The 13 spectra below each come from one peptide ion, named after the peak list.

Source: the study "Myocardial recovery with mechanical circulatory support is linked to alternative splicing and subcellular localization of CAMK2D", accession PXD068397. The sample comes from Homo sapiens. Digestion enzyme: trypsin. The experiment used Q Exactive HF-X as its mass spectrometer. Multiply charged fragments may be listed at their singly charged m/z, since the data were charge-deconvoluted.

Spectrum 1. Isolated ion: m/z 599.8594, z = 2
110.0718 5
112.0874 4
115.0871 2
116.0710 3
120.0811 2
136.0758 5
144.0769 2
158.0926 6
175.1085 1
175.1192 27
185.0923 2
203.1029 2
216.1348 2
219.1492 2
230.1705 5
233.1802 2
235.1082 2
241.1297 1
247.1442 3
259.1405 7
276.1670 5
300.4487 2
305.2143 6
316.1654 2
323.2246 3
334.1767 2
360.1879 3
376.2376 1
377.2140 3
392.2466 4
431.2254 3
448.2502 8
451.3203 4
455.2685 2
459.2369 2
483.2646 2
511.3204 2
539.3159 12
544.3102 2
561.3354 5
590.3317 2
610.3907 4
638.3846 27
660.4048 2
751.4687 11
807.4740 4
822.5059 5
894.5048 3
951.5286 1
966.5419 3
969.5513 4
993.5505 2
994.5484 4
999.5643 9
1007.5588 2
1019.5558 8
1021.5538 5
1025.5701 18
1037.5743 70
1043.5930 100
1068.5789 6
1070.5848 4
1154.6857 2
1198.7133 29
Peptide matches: {"[+304.2071]-SFVIATTR": "99%"}
Bonds covered: 7 of 7
Assigned peaks:
immonium R-NH3 112.0874
immonium F 120.0811
y1-NH3+ 158.0926
y1+ 175.1192
y2-NH3+ 259.1405
y2+ 276.1670
intact tag 305.2143
y3-NH3+ 360.1879
y3+ 377.2140
b1+ 392.2466
y4-NH3+ 431.2254
y4+ 448.2502
a2+ 511.3204
b2+ 539.3159
y5-NH3+ 544.3102
y5+ 561.3354
a3+ 610.3907
b3+ 638.3846
y6+ 660.4048
b4+ 751.4687
y7+ 807.4740
b5+ 822.5059
parent+ 1198.7133

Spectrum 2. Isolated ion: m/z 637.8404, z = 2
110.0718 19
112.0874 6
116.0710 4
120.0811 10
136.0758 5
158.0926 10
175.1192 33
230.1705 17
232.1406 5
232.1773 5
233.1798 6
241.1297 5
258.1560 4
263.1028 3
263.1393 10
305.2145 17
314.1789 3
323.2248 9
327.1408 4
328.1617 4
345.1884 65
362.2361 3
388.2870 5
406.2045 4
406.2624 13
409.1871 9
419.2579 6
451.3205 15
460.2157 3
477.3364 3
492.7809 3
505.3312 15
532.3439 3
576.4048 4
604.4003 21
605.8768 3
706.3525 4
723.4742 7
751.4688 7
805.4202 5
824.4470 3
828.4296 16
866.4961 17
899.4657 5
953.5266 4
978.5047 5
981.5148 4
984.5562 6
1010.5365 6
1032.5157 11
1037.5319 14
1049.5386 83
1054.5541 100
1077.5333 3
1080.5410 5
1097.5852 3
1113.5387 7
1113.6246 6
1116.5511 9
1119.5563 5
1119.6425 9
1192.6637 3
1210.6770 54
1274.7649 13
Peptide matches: {"[+304.2071]-TVVFDSM[+15.9949]R": "99%"}
Bonds covered: 7 of 7
Assigned peaks:
immonium R-NH3 112.0874
immonium F 120.0811
y1-NH3+ 158.0926
y1+ 175.1192
y2-CH4SO+ 258.1560
intact tag 305.2145
y5-H2O++ 327.1408
y3-CH4SO+ 345.1884
b1+ 406.2624
y3+ 409.1871
y4-CH4SO+ 460.2157
a2+ 477.3364
b2+ 505.3312
a3+ 576.4048
b3+ 604.4003
y6-CH4SO+ 706.3525
a4+ 723.4742
b4+ 751.4688
y7-CH4SO+ 805.4202
b5+ 866.4961
b6+ 953.5266

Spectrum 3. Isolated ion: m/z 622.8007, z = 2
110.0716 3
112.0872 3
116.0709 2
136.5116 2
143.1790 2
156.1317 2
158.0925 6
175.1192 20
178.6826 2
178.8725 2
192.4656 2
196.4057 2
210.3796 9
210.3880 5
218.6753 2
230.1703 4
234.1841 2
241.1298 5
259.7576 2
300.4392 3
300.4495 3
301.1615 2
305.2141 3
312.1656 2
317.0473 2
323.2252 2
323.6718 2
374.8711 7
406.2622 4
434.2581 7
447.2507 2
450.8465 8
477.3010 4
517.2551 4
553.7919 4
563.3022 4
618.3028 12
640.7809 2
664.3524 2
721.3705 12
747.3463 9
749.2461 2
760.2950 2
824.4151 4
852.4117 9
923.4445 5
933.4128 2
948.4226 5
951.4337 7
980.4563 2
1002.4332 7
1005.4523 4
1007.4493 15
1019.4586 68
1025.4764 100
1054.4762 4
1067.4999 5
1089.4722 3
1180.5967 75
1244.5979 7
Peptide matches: {"[+304.2071]-EETGMAM[+15.9949]R": "90%"}
Bonds covered: 7 of 7
Assigned peaks:
immonium R-NH3 112.0872
y1-NH3+ 158.0925
y1+ 175.1192
intact tag 305.2141
a1+ 406.2622
b1+ 434.2581
y5-CH4SO+ 517.2551
b2+ 563.3022
y6-CH4SO+ 618.3028
b3+ 664.3524
b4+ 721.3705
y7-CH4SO+ 747.3463
a5+ 824.4151
b5+ 852.4117
b6+ 923.4445
parent+ 1244.5979

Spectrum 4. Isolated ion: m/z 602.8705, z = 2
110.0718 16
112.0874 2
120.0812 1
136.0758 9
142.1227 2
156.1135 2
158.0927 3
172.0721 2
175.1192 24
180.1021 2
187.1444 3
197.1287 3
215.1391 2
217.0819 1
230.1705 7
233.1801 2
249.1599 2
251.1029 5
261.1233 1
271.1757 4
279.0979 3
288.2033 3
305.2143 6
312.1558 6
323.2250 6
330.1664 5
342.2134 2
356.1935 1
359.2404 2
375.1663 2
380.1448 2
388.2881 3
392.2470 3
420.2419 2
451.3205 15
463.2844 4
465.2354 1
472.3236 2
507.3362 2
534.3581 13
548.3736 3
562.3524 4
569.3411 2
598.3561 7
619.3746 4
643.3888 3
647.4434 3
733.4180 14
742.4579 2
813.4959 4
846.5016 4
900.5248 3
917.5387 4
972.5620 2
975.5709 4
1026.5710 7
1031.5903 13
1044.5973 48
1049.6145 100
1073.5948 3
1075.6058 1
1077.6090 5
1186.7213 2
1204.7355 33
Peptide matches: {"[+304.2071]-SAVGNLALR": "99%"}
Bonds covered: 8 of 8
Assigned peaks:
immonium R-NH3 112.0874
y1-NH3+ 158.0927
y1+ 175.1192
y2-NH3+ 271.1757
y2+ 288.2033
intact tag 305.2143
y3-NH3+ 342.2134
int GNLA 356.1935
y3+ 359.2404
b1+ 392.2470
b2+ 463.2844
y4+ 472.3236
a3+ 534.3581
b3+ 562.3524
y5-NH3+ 569.3411
b4+ 619.3746
y6+ 643.3888
b5+ 733.4180
y7+ 742.4579
y8+ 813.4959
b6+ 846.5016
b7+ 917.5387
parent+ 1204.7355

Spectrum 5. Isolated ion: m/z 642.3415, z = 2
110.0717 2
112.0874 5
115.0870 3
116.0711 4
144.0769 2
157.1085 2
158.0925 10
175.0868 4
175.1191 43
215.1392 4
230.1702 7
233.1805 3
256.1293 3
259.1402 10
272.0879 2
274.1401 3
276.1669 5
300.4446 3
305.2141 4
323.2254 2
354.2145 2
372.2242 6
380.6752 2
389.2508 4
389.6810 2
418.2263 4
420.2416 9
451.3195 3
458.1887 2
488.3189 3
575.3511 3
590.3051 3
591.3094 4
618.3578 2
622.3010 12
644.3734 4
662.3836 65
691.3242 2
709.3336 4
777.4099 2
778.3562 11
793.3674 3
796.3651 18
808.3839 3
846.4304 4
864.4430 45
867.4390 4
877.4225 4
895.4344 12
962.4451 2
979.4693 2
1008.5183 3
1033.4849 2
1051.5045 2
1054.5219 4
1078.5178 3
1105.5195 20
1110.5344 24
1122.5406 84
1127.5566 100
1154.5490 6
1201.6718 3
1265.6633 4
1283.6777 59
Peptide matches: {"[+304.2071]-DSDSSVLTR": "99%"}
Bonds covered: 8 of 8
Assigned peaks:
immonium R-NH3 112.0874
y1-H2O+ 157.1085
y1-NH3+ 158.0925
y1+ 175.1191
int LT 215.1392
int SSV-H2O 256.1293
y2-NH3+ 259.1402
int SSV 274.1401
y2+ 276.1669
intact tag 305.2141
y3-NH3+ 372.2242
y3+ 389.2508
b1+ 420.2416
y4+ 488.3189
y5+ 575.3511
b3+ 622.3010
y6-H2O+ 644.3734
y6+ 662.3836
b4-H2O+ 691.3242
b4+ 709.3336
y7+ 777.4099
b5-H2O+ 778.3562
b5+ 796.3651
y8-H2O+ 846.4304
y8+ 864.4430
a6+ 867.4390
b6-H2O+ 877.4225
b6+ 895.4344
b7+ 1008.5183
parent+ 1283.6777

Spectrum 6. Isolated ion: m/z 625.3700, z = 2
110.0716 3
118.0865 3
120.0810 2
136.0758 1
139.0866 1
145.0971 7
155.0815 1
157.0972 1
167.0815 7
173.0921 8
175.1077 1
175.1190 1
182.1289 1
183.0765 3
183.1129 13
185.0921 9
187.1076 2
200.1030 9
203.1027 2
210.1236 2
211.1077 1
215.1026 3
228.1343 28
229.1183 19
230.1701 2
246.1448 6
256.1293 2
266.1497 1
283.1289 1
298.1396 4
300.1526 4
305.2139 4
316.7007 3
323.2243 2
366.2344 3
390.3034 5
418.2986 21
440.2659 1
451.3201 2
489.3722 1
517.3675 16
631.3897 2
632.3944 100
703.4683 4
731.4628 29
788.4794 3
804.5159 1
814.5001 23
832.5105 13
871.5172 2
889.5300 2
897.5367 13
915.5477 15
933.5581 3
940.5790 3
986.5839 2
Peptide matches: {"[+304.2071]-LVDVTTAQV": "99%"}
Bonds covered: 8 of 8
Assigned peaks:
y1+ 118.0865
int TA-CO 145.0971
int TA-H2O 155.0815
int TA 173.0921
int TT-CO 175.1077
int TT-H2O 185.0921
int VD-CO 187.1076
int AQ 200.1030
int TT 203.1027
int VD 215.1026
y2-H2O+ 228.1343
y2-NH3+ 229.1183
y2+ 246.1448
y3-NH3+ 300.1526
intact tag 305.2139
a1+ 390.3034
b1+ 418.2986
a2+ 489.3722
b2+ 517.3675
b3+ 632.3944
a4+ 703.4683
b4+ 731.4628
a5+ 804.5159
b5-H2O+ 814.5001
b5+ 832.5105
b6-H2O+ 915.5477
b6+ 933.5581
b7-H2O+ 986.5839

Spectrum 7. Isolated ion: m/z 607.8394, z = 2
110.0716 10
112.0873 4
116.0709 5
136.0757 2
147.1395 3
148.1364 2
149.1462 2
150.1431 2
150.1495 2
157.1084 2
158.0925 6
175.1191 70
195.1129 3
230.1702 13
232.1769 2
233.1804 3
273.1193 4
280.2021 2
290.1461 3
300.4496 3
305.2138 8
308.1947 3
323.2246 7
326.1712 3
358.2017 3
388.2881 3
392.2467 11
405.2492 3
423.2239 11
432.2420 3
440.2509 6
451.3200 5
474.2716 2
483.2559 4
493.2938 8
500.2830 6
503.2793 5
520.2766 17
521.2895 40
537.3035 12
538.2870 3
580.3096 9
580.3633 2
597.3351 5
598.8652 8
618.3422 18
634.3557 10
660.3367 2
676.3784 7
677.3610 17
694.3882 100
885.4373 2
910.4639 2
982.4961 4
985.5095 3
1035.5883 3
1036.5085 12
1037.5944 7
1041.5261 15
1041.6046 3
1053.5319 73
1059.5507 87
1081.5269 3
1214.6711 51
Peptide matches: {"[+304.2071]-SEPPPLDR": "99%"}
Bonds covered: 6 of 7
Assigned peaks:
immonium R-NH3 112.0873
y1-H2O+ 157.1084
y1-NH3+ 158.0925
y1+ 175.1191
int PP 195.1129
y2-NH3+ 273.1193
y2+ 290.1461
intact tag 305.2138
int PPL 308.1947
int PLD 326.1712
b1+ 392.2467
int PPPL 405.2492
int PPLD 423.2239
y4-NH3+ 483.2559
a2+ 493.2938
y4+ 500.2830
b2-H2O+ 503.2793
int PPPLD 520.2766
b2+ 521.2895
y5-NH3+ 580.3096
y5+ 597.3351
b3+ 618.3422
y6-H2O+ 676.3784
y6-NH3+ 677.3610
y6+ 694.3882
parent+ 1214.6711

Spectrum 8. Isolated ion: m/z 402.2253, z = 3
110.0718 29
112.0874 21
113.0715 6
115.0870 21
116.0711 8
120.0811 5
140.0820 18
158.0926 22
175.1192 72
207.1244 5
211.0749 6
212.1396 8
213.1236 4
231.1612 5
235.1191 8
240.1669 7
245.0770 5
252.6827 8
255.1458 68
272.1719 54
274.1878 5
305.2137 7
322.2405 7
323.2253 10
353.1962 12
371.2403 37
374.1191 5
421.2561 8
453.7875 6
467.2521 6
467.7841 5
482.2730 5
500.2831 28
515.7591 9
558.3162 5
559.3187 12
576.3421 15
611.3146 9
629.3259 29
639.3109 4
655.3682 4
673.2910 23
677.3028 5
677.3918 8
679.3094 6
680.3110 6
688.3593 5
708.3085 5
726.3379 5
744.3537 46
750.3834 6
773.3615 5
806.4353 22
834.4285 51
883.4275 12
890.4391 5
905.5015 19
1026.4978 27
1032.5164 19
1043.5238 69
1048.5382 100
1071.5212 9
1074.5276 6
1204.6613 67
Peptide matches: {"[+304.2071]-RDEEVPR": "99%"}
Bonds covered: 6 of 6
Assigned peaks:
immonium R-NH3 112.0874
y1-NH3+ 158.0926
y1+ 175.1192
b1++ 231.1612
int DE 245.0770
y2-NH3+ 255.1458
y2+ 272.1719
intact tag 305.2137
b3++ 353.1962
y3+ 371.2403
int DEE 374.1191
b5++ 467.2521
y4-H2O+ 482.2730
y4+ 500.2831
b2-NH3+ 559.3187
b2+ 576.3421
y5-H2O+ 611.3146
y5+ 629.3259
a3+ 677.3918
b3-NH3+ 688.3593
y6-H2O+ 726.3379
y6+ 744.3537
a4+ 806.4353
b4+ 834.4285
parent+ 1204.6613

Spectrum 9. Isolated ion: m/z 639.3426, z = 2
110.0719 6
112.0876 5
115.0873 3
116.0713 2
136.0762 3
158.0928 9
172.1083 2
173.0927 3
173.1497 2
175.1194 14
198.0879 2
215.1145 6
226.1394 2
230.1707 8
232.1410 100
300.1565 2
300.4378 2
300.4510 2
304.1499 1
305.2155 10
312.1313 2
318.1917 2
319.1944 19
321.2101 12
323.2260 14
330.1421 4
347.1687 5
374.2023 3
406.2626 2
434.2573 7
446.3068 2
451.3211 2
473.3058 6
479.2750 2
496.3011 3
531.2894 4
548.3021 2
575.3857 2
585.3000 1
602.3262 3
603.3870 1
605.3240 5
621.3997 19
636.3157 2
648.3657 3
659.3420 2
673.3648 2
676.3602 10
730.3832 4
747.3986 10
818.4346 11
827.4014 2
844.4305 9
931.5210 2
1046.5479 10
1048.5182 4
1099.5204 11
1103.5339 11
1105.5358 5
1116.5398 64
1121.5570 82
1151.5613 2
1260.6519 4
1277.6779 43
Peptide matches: {"[+304.2071]-ENGAAALDGR": "99%"}
Bonds covered: 9 of 9
Assigned peaks:
immonium R-NH3 112.0876
y1-NH3+ 158.0928
y1+ 175.1194
y2-NH3+ 215.1145
y2+ 232.1410
int ALD 300.1565
intact tag 305.2155
y3-NH3+ 330.1421
y3+ 347.1687
a1+ 406.2626
b1+ 434.2573
y5+ 531.2894
b2+ 548.3021
y6-NH3+ 585.3000
y6+ 602.3262
b3+ 605.3240
a4+ 648.3657
y7+ 673.3648
b4+ 676.3602
y8+ 730.3832
b5+ 747.3986
b6+ 818.4346
y9-NH3+ 827.4014
y9+ 844.4305
b7+ 931.5210
b8+ 1046.5479
parent+ 1277.6779

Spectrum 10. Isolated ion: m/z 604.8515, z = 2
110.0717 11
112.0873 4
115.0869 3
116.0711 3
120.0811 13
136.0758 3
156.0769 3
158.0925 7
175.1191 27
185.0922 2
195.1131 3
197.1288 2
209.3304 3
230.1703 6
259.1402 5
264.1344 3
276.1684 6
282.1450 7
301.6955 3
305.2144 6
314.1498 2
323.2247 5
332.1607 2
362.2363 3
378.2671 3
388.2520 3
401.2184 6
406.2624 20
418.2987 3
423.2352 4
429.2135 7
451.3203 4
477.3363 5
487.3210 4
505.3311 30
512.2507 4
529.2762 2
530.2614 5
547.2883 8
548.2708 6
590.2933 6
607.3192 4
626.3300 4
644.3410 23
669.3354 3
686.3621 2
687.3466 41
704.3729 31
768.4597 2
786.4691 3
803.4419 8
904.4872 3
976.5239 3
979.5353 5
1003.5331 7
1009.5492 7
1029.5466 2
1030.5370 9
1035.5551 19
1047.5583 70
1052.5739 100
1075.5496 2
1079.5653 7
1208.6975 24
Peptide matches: {"[+304.2071]-TVPPSFTR": "99%"}
Bonds covered: 6 of 7
Assigned peaks:
immonium R-NH3 112.0873
immonium F 120.0811
y1-NH3+ 158.0925
y1+ 175.1191
y2-NH3+ 259.1402
int PPS-H2O 264.1344
y2+ 276.1684
int PPS 282.1450
intact tag 305.2144
int PSF-H2O 314.1498
int PSF 332.1607
a1+ 378.2671
b1+ 406.2624
y3+ 423.2352
int PPSF 429.2135
a2+ 477.3363
b2-H2O+ 487.3210
b2+ 505.3311
int PPSFT 530.2614
y5-NH3+ 590.2933
y5+ 607.3192
y6-H2O+ 686.3621
y6-NH3+ 687.3466
y6+ 704.3729
b5-H2O+ 768.4597
b5+ 786.4691
y7+ 803.4419
parent+ 1208.6975

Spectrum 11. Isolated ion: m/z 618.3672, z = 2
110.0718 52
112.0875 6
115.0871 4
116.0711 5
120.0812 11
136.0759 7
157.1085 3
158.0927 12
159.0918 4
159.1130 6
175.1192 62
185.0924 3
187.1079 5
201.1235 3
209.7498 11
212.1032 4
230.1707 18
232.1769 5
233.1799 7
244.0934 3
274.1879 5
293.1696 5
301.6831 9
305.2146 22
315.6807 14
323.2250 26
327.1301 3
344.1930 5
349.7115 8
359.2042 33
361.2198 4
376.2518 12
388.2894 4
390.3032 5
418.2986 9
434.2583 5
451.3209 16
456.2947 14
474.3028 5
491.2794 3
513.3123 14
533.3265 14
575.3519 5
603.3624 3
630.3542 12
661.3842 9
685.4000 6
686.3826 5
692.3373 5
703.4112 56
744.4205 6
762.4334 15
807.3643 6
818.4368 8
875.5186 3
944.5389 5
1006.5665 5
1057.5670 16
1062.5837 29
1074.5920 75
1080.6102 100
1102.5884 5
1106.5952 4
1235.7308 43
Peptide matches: {"[+304.2071]-LDQTLSVR": "99%"}
Bonds covered: 7 of 7
Assigned peaks:
immonium R-NH3 112.0875
y1-H2O+ 157.1085
y1-NH3+ 158.0927
y1+ 175.1192
y2+ 274.1879
intact tag 305.2146
y3-NH3+ 344.1930
y3+ 361.2198
a1+ 390.3032
b1+ 418.2986
y4-H2O+ 456.2947
y4+ 474.3028
b2+ 533.3265
y5+ 575.3519
b3+ 661.3842
y6-H2O+ 685.4000
y6-NH3+ 686.3826
y6+ 703.4112
b4-H2O+ 744.4205
b4+ 762.4334
y7+ 818.4368
b5+ 875.5186
b6-H2O+ 944.5389
parent+ 1235.7308

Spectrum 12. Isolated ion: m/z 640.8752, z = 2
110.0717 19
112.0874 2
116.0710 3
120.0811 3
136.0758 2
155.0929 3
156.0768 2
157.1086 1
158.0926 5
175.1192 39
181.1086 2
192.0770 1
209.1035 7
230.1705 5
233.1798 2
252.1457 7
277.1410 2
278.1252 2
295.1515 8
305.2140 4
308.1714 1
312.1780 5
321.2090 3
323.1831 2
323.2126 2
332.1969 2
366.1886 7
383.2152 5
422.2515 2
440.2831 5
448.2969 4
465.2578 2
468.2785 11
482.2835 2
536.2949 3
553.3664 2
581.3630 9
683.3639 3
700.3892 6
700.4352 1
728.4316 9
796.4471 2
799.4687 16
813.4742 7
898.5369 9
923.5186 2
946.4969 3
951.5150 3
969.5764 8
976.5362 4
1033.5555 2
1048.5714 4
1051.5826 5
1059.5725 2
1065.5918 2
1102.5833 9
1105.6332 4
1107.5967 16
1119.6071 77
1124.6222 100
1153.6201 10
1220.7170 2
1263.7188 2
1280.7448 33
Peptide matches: {"[+304.2071]-YIFAVAHR": "99%"}
Bonds covered: 7 of 7
Assigned peaks:
immonium H 110.0717
immonium R-NH3 112.0874
immonium F 120.0811
immonium Y 136.0758
y1-H2O+ 157.1086
y1-NH3+ 158.0926
y1+ 175.1192
y2-NH3+ 295.1515
intact tag 305.2140
int VAH 308.1714
y2+ 312.1780
int IFA 332.1969
y3-NH3+ 366.1886
y3+ 383.2152
a1+ 440.2831
y4-NH3+ 465.2578
b1+ 468.2785
y4+ 482.2835
y5-NH3+ 536.2949
a2+ 553.3664
b2+ 581.3630
y6-NH3+ 683.3639
y6+ 700.3892
a3+ 700.4352
b3+ 728.4316
y7-NH3+ 796.4471
b4+ 799.4687
y7+ 813.4742
b5+ 898.5369
b6+ 969.5764
parent+ 1280.7448

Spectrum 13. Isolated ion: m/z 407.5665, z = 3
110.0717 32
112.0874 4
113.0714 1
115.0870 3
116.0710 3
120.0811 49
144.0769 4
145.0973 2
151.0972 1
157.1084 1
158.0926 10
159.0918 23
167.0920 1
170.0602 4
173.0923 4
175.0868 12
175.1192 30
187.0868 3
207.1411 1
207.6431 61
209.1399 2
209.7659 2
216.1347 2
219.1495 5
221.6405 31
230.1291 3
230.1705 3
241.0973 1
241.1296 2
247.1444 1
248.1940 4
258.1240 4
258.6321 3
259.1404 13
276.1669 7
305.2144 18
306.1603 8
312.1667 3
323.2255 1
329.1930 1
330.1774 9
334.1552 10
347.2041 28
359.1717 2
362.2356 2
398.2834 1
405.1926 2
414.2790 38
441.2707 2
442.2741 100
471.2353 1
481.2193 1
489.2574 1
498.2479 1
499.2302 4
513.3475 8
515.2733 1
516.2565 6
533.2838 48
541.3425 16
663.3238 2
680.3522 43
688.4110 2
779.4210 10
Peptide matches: {"[+304.2071]-HVFWATR": "99%"}
Bonds covered: 6 of 6
Assigned peaks:
immonium H 110.0717
immonium R-NH3 112.0874
immonium F 120.0811
int AT-CO 145.0973
y1-H2O+ 157.1084
y1-NH3+ 158.0926
immonium W 159.0918
int AT 173.0923
y1+ 175.1192
int VF-CO 219.1495
b1++ 221.6405
int WA-CO 230.1291
int VF 247.1444
int WA 258.1240
y4-NH3++ 258.6321
y2-NH3+ 259.1404
y2+ 276.1669
intact tag 305.2144
int FW-CO 306.1603
y3-H2O+ 329.1930
y3-NH3+ 330.1774
int FW 334.1552
y3+ 347.2041
int WAT 359.1717
int FWA 405.1926
a1+ 414.2790
b1+ 442.2741
a2+ 513.3475
y4-H2O+ 515.2733
y4-NH3+ 516.2565
y4+ 533.2838
b2+ 541.3425
y5-NH3+ 663.3238
y5+ 680.3522
b3+ 688.4110
y6+ 779.4210